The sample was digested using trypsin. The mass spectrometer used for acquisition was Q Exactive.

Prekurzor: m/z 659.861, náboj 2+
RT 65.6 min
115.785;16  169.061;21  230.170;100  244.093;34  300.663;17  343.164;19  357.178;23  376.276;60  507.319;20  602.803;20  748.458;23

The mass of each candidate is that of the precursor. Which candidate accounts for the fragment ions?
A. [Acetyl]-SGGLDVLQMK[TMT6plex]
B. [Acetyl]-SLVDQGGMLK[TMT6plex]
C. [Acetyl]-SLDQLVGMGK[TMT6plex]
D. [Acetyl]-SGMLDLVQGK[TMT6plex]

[Acetyl]-SGGLDVLQMK[TMT6plex], choice A. Number of matched b and y ions: 5 for A, 1 for B, 1 for C and 1 for D.

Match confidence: 0.99
Fragment annotation: b2-18 at 169.06, intact tag at 230.17, b3 at 244.09, internal-GGLD at 343.16, b4 at 357.18, y1 at 376.28, y2 at 507.32, y4 at 748.46